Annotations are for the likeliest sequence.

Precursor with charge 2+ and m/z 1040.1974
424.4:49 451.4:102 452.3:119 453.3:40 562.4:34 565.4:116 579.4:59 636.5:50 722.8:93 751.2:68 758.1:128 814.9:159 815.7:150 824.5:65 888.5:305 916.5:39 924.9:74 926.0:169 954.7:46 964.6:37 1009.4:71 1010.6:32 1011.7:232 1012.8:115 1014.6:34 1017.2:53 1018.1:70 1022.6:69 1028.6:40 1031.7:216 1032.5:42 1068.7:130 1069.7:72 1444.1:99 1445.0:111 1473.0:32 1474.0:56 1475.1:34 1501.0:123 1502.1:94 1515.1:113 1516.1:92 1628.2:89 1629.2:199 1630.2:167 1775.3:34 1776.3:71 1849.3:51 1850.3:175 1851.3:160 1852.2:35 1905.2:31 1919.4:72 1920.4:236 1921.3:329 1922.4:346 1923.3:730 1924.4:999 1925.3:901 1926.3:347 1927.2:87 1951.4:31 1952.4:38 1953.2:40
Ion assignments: y1 = 451.4, y2 = 579.4, y3 = 1011.7, y4 = 1444.1, y4^2 = 722.8, y5 = 1515.1, y5^2 = 758.1, y6 = 1628.2, b1 = 452.3, b2 = 565.4, b3 = 636.5, b4 = 1068.7, b5 = 1501.0, b5^2 = 751.2, b6 = 1629.2, y2-NH3 = 562.4, a1 = 424.4, a5 = 1473.0, y6^2 or b6^2 = 814.9, b1 M+1 = 453.3, y3 M+1 = 1012.8, b4 M+1 = 1069.7, y4 M+1 = 1445.0, b5 M+1 = 1502.1, y5 M+1 = 1516.1, b6 M+1 = 1630.2
Match: (+304.21)-FLAK(+304.21)K(+304.21)QK(+304.21)
Reliability: high
Calculated mass: 2078.3722 Da; Precursor error: +3.9 ppm; Bond coverage: 6 of 6; Neutral mass: 2078.380 Da

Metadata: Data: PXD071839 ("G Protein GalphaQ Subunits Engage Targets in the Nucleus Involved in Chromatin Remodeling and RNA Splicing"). The sample was obtained from Homo sapiens. Experimental condition: strain: HEK293A; material: cells; extract: streptavidin pulldown of biotinylated proteins; multiplexed conditions: Galphaq(Q209L)-TurboID, Galphaq(wild type)-TurboID, TurboID-CaaX control. The proteins underwent trypsin digestion. The mass spectrometer used was Orbitrap Fusion, with CID as the fragmentation method. Expect fragment mass errors of up to 0.5 m/z.